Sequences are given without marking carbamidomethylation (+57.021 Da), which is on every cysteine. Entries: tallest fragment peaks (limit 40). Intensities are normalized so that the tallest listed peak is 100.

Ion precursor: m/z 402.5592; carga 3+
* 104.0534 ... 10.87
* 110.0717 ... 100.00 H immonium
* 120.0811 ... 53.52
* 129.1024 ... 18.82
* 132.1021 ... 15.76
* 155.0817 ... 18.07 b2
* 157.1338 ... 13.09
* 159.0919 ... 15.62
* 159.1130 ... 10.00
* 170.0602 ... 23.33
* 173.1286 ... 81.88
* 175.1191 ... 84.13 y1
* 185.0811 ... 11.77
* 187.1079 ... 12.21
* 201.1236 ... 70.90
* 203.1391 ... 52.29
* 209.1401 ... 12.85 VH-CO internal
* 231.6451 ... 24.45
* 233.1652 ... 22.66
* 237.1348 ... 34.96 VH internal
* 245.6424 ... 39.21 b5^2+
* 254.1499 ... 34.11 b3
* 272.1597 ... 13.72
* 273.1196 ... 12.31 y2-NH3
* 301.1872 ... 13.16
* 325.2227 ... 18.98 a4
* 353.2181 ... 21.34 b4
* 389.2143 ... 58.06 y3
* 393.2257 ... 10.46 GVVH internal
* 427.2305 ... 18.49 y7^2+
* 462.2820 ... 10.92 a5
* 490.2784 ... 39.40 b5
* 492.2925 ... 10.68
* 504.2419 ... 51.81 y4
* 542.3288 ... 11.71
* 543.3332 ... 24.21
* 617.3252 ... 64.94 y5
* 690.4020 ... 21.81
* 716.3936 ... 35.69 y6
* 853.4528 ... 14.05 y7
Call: PGVVHVIDVDR (confidence 99%)
Elemental formula: C53H88N16O16; Theoretical neutral mass: 1204.6564 Da; Precursor error: -0.5 ppm; Bonds covered: 8 of 10; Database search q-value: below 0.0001; Source protein: Aquaporin-4 (AQP4, P55087); Residues: 296-306; Taxon: Homo sapiens; Observed mass: 1204.656 Da

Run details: Biological source: Homo sapiens. Sample details: material: brain microvessels; extract: tryptic peptides (FASP). Proteins were digested with trypsin. MS2 spectra: HCD, acquired on Q Exactive HF.